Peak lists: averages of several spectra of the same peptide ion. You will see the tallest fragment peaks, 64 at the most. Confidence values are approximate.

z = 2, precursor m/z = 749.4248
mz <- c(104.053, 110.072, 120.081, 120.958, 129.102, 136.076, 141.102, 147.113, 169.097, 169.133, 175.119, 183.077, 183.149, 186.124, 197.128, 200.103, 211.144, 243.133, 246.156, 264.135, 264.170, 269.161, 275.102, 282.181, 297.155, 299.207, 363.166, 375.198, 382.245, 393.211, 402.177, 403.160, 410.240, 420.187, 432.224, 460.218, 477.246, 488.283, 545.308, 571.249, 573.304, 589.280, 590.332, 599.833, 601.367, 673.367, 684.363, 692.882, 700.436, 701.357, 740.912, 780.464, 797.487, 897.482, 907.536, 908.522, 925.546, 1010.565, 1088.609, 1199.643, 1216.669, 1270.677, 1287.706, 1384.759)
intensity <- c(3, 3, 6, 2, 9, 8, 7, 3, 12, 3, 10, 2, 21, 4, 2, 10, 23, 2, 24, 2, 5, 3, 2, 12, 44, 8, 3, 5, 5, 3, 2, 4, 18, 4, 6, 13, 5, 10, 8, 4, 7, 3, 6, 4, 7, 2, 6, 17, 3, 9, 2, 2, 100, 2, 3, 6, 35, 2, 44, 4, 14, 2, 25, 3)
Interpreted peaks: 175.119 y1; 246.156 y2; 375.198 y3; 488.283 y4; 601.367 y5; 700.436 y6; 797.487 y7; 925.546 y8; 1088.609 y9; 1216.669 y10; 1287.706 y11; 1384.759 y12; 692.882 y12²⁺; 211.144 b2; 282.181 b3; 410.240 b4; 573.304 b5; 701.357 b6; 897.482 b8; 1010.565 b9; 780.464 y7-NH3; 907.536 y8-H2O; 908.522 y8-NH3; 1199.643 y10-NH3; 599.833 y10-H2O²⁺; 1270.677 y11-NH3; 684.363 y12-NH3²⁺; 264.170 b3-H2O; 393.211 b4-NH3; 183.149 a2; 382.245 a4; 545.308 a5; 673.367 a6; 740.912 p-NH3²⁺; 141.102 internal-PA-CO; 169.097 internal-PA; 169.133 internal-PV-CO; 197.128 internal-PV; 200.103 internal-AQ; 243.133 internal-LE; 297.155 internal-PAQ; 363.166 internal-AQY; 420.187 internal-QYQ; 460.218 internal-PAQY; 136.076 Imm-Y
Candidate: LPAQYQPVILEAR (99%)
PTMs: none; Molecular formula: C69H112N18O19; Calculated mass: 1496.8351 Da; Intensity explained: 88%; Order not fixed by the main ion series: none

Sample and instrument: The specimen is from Escherichia coli. The data were collected using HCD fragmentation.